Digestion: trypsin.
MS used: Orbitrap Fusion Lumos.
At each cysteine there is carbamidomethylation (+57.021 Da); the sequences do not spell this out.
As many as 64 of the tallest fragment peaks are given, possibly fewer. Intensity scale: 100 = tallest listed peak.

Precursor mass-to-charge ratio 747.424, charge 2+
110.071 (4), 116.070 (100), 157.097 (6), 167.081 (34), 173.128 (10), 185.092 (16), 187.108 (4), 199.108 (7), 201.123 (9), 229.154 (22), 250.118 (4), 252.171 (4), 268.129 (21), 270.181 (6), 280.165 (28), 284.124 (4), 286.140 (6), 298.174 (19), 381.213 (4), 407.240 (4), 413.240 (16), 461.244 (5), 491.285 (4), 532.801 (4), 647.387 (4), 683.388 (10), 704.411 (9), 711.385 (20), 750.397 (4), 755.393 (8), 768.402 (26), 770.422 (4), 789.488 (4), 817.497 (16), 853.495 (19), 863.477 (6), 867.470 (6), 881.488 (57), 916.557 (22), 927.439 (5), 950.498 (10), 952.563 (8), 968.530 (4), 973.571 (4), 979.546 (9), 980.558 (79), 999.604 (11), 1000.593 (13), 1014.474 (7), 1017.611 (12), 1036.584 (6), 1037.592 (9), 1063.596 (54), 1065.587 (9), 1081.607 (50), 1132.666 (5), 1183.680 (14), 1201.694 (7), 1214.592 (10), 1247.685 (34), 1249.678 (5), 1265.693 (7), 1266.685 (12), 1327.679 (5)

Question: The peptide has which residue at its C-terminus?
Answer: Proline (P).

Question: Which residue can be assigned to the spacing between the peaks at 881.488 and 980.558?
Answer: gap=99.070; residue=valine (V); residue mass=99.068

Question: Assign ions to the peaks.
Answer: y1 = 116.070; y2 = 229.154; y4 = 413.240; b2 = 201.123; b4 = 461.244; b6 = 711.385; b7 = 768.402; b8 = 881.488; b9 = 980.558; b10 = 1081.607; b12 = 1265.693; y3-H2O = 298.174; b6-CH4SO = 647.387; b7-CH4SO = 704.411; b7-H2O = 750.397; b8-CH4SO = 817.497; b8-H2O = 863.477; b9-CH4SO = 916.557; b10-CH4SO = 1017.611; b10-H2O = 1063.596; b12-CH4SO = 1201.694; b12-H2O = 1247.685; a2 = 173.128; a6 = 683.388; a8 = 853.495; a9 = 952.563; int. PS-CO = 157.097; int. PS-H2O = 167.081; int. PS = 185.092; int. TP = 199.108; int. TPS-H2O = 268.129; int. GLV = 270.181; int. TPS = 286.140; int. HGLV = 407.240; Imm-H = 110.071

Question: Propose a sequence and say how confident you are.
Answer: LSLM[+15.9949]LHGLVTPSLP
Certainty: 0.99

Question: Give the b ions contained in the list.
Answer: b2, b4, b6, b7, b8, b9, b10 and b12.

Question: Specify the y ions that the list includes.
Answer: y1, y2 and y4.